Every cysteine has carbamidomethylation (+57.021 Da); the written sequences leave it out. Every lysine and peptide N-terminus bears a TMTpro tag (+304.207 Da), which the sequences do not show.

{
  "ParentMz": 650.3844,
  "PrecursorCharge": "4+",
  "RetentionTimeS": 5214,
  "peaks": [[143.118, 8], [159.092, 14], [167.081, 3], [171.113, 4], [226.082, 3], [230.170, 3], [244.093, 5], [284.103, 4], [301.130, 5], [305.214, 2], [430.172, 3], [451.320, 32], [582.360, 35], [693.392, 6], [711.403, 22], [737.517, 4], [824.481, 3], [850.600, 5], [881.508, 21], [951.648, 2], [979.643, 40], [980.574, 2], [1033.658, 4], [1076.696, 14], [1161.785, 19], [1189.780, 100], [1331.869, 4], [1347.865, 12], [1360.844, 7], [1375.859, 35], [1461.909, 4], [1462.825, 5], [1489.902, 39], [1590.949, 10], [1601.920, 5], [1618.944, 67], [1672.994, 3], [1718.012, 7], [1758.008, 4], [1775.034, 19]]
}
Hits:
1. KLEPIWNEVGLEMK: 99%
Mods: only the fixed ones
Molecular formula: C101[13C]21H199N21[15N]6O31S
Mass error: +0.5 ppm
Explained intensity: 94%
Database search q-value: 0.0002
Measured neutral mass: 2597.508 Da
Order not fixed by the main ion series: none
Annotated peaks: b5 (1189.780) | b8 (1618.944) | b3 (979.643) | b7 (1489.902) | y2 (582.360) | b6 (1375.859) | y1 (451.320) | y3 (711.403) | y5 (881.508) | b10 (1775.034) | a5 (1161.785) | b4 (1076.696) | immonium W (159.092) | a6 (1347.865) | a8 (1590.949) | internal GL-CO (143.118) | b9 (1718.012) | y3-H2O (693.392) | b8-NH3 (1601.920) | b2 (850.600) | internal NE (244.093) | internal WN (301.130) | b10-NH3 (1758.008) | a7 (1461.909) | b1 (737.517) | internal GL (171.113) | y4 (824.481) | internal WNE (430.172) | internal NE-H2O (226.082) | y6 (980.574) | a3 (951.648) | intact tag (305.214)

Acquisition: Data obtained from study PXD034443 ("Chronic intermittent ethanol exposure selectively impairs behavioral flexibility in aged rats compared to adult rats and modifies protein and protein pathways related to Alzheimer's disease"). The material is from Rattus norvegicus. Sample details: material: hippocampus; time: young adult (8 weeks old at start); tmt mix: ethanol gavage and water gavage rats; fraction: 10. Protein cleavage by trypsin. What were the spectra measured on? Q Exactive HF.